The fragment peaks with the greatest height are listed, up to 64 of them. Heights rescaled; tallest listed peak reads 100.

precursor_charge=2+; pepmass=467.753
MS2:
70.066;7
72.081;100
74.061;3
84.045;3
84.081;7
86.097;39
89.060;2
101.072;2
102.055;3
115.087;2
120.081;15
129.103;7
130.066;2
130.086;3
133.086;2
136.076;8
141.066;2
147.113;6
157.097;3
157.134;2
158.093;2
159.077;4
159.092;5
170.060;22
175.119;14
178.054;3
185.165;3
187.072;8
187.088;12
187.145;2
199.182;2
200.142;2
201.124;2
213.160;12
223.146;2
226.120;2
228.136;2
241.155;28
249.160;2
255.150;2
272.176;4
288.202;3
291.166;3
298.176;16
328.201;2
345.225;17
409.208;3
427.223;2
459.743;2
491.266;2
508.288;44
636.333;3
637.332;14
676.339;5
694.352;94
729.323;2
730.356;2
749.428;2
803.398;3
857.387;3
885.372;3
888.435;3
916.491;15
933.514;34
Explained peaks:
175.12 y1
288.20 y2
345.23 y3
508.29 y4
637.33 y5
694.35 y6
241.16 b2
298.18 b3
427.22 b4
158.09 y1-NH3
328.20 y3-NH3
491.27 y4-NH3
676.34 y6-H2O
223.15 b2-H2O
409.21 b4-H2O
213.16 a2
129.10 int(VG-CO)
157.10 int(VG)
159.08 int(GE-CO)
187.07 int(GE)
72.08 imm(V)
84.05 imm(E-H2O)
86.10 imm(L/I)
102.06 imm(E)
136.08 imm(Y)
Top candidate: (+27.99)-LVGEYGLR
Probability correct: 80%

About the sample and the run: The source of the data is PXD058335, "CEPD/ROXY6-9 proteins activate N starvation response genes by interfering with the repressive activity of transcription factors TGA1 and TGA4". The sample comes from Arabidopsis thaliana. Recorded for this sample: strain: Col-0; material: root; treatment: biotin 150 µM, 1 h; extract: streptavidin pull-down of biotinylated proteins. For digestion, trypsin was used. Analysis was carried out on Q Exactive HF. The peak lists were processed by MaxQuant, which moves fragments of known charge to their 1+ m/z.